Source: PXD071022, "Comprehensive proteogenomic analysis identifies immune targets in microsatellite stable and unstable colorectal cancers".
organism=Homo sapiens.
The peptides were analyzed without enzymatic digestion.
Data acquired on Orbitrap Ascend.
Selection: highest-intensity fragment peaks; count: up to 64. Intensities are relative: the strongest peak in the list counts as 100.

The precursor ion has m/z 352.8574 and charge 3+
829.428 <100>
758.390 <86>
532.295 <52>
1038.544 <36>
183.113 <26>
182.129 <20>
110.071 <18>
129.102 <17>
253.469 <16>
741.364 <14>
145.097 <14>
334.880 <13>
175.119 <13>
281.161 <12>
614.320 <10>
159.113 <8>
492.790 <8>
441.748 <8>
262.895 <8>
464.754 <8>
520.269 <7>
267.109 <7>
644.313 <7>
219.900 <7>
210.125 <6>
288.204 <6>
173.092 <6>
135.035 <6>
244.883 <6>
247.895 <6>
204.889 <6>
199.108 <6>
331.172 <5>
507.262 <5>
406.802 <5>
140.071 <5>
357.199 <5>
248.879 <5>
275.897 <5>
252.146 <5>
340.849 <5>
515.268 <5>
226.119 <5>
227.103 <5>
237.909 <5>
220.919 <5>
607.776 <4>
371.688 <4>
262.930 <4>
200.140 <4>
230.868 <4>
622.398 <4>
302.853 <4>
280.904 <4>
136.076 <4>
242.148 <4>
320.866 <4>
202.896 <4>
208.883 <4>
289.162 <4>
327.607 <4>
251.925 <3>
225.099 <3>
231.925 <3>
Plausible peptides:
  QVAPESRNR (0.99)
Modifications: none; Chemical formula: C42H73N17O15; Precursor error: +3.0 ppm; Cleavages seen: 7 of 8; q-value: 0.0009; Source protein: Nucleus accumbens-associated protein 1 (NACC1, Q96RE7); Position in protein: 325-333; Protein's organism: Homo sapiens; Observed mass: 1055.550 Da; Order taken from the database: S6-R7
Peak assignments:
829.428 <100> [y7+]
758.390 <86> [y6+]
532.295 <52> [y4+]
1038.544 <36> [none]
183.113 <26> [none]
182.129 <20> [none]
110.071 <18> [none]
129.102 <17> [none]
253.469 <16> [y6+++]
741.364 <14> [y6-NH3+]
145.097 <14> [none]
334.880 <13> [none]
175.119 <13> [y1+]
281.161 <12> [b3-H2O+]
614.320 <10> [none]
159.113 <8> [none]
492.790 <8> [none]
441.748 <8> [none]
262.895 <8> [none]
464.754 <8> [y8++]
520.269 <7> [none]
267.109 <7> [none]
644.313 <7> [y5-NH3+]
219.900 <7> [none]
210.125 <6> [b2-H2O+]
288.204 <6> [none]
173.092 <6> [none]
135.035 <6> [none]
244.883 <6> [none]
247.895 <6> [none]
204.889 <6> [none]
199.108 <6> [int(PE-CO)]
331.172 <5> [y5++]
507.262 <5> [none]
406.802 <5> [none]
140.071 <5> [none]
357.199 <5> [none]
248.879 <5> [none]
275.897 <5> [none]
252.146 <5> [none]
340.849 <5> [none]
515.268 <5> [y4-NH3+]
226.119 <5> [none]
227.103 <5> [int(PE)]
237.909 <5> [none]
220.919 <5> [none]
607.776 <4> [none]
371.688 <4> [none]
262.930 <4> [none]
200.140 <4> [a2+]
230.868 <4> [none]
622.398 <4> [none]
302.853 <4> [none]
280.904 <4> [none]
136.076 <4> [none]
242.148 <4> [none]
320.866 <4> [none]
202.896 <4> [none]
208.883 <4> [none]
289.162 <4> [y2+]
327.607 <4> [none]
251.925 <3> [none]
225.099 <3> [none]
231.925 <3> [none]